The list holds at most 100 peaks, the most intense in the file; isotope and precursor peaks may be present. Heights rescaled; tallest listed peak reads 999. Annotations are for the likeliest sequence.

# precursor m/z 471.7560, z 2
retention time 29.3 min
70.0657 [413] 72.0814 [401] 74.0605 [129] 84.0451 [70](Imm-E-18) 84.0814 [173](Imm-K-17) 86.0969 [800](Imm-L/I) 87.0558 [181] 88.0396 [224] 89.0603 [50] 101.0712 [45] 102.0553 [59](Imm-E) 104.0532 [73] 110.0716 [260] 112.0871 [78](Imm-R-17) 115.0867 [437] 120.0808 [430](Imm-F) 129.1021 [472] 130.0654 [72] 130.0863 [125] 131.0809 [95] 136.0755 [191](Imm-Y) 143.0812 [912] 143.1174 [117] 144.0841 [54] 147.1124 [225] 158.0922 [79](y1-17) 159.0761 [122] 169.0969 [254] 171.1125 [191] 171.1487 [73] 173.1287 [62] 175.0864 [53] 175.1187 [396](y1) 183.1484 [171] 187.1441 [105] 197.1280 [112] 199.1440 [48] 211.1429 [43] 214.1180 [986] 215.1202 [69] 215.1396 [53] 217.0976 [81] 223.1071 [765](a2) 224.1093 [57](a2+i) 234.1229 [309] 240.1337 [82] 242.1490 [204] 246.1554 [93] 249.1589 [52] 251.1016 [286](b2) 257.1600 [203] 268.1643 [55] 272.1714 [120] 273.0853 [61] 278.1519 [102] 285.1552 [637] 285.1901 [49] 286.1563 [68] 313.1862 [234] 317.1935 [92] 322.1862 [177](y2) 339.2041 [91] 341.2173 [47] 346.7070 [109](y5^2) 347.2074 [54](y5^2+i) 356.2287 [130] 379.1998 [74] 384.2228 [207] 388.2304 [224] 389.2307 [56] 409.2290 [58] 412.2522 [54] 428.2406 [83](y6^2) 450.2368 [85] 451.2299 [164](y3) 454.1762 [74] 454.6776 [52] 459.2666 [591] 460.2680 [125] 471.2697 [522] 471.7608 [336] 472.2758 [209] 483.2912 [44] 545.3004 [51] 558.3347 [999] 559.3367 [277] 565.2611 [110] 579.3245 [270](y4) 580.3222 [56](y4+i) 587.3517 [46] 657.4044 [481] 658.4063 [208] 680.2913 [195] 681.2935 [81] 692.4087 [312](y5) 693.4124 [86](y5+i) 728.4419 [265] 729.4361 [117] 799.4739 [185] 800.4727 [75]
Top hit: SYLKEFR
Match probability: 0.99
Next best: -
Mods: none; Bonds covered: 6 of 6; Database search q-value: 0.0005; Order taken from the database: none
Likely also present: NFDDATMK (2+, m/z 471.21): y1 147.11, y2 278.15, y3 379.20, y4 450.24, y5 565.26, y6 680.29

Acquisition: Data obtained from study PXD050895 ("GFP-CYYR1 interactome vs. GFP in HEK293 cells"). The analysed material came from Homo sapiens. The sample: strain: HEK293; material: cell lysate; extract: GFP-Trap affinity pull-down. Protease for the digest: trypsin. Measured on Q Exactive HF-X (HCD).